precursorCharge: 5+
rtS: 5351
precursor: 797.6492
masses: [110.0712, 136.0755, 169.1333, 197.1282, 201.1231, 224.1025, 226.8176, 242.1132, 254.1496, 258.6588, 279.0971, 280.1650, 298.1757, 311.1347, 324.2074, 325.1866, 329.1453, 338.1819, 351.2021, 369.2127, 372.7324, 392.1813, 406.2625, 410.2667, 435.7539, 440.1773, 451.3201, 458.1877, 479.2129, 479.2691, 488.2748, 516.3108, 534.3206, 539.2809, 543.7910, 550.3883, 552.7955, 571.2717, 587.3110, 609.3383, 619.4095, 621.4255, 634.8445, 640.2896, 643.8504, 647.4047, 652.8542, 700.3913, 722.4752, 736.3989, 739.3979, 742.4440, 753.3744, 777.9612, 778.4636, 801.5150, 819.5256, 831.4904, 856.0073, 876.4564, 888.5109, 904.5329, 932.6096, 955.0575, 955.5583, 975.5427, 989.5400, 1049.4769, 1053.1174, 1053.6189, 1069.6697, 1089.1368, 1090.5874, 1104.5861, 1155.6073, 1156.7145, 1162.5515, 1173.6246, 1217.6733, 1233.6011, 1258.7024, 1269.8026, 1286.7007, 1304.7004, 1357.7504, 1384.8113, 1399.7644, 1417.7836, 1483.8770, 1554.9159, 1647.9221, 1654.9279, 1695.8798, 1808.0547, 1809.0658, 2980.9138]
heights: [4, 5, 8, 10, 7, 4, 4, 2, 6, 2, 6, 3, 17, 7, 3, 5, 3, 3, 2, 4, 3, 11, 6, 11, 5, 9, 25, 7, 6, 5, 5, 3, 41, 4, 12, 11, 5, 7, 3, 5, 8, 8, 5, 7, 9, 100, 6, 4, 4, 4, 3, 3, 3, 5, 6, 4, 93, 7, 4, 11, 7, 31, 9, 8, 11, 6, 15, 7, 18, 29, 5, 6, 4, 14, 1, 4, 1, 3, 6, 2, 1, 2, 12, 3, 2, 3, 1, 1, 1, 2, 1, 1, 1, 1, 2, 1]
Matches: {"[TMTpro]-TQLPSGSELSLYDIAPVTPGVAVDLSHIPTAVK[TMTpro]": 0.99}
Modifications: a TMTpro tag on the N-terminus and a TMTpro tag on K33 | Molecular formula: C168[13C]14H297N39[15N]4O55 | Precursor mass error: -0.5 ppm | Bond coverage: 25 of 32 | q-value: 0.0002 | Order not fixed by the main ion series: P4-S5, Y12-D13, I14-A15, P16-V17, G20-V21, D24-S26
Peak labels: 647.4047 = b(3), 819.5256 = y(5), 534.3206 = b(2), 904.5329 = y(15)++, 1053.6189 = y(18)++ isotope, 451.3201 = y(1), 1053.1174 = y(18)++, 298.1757 = internal LPS, 1104.5861 = b(8), 1286.7007 = b(10)-H2O, 550.3883 = y(2), 392.1813 = internal LYD, 955.5583 = y(16)++ isotope, 410.2667 = y(5)++, 197.1282 = internal PV, 932.6096 = y(6), 955.0575 = y(16)++, 621.4255 = y(3), 619.4095 = a(3), 169.1333 = internal PV-CO, 458.1877 = internal PSGSE, 201.1231 = internal LS, 571.2717 = internal PSGSEL, 888.5109 = b(6), 831.4904 = b(5), 279.0971 = internal YD, 975.5427 = b(7), 479.2129 = internal SLYD, 254.1496 = internal PGV, 406.2625 = b(1), 1217.6733 = b(9), 778.4636 = y(12)++ isotope, 136.0755 = immonium Y, 325.1866 = internal PGVA, 777.9612 = y(12)++, 1069.6697 = y(7), 110.0712 = immonium H, 722.4752 = y(4), 369.2127 = internal APVT, 539.2809 = internal PGVAVD, 801.5150 = y(5)-H2O, 224.1025 = internal PSG-H2O, 856.0073 = y(14)++, 329.1453 = internal PSGS, 280.1650 = internal LPS-H2O, 516.3108 = b(2)-H2O, 338.1819 = internal LSH, 742.4440 = y(11)++, 1384.8113 = y(10), 1304.7004 = b(10), 242.1132 = internal PSG, 1809.0658 = y(15) isotope, 1554.9159 = y(12), 1417.7836 = b(11), 1808.0547 = y(15), 1695.8798 = b(13), 1483.8770 = y(11), 1399.7644 = b(11)-H2O

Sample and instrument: Proteins were cut into peptides with trypsin. These spectra were measured on Orbitrap Fusion Lumos.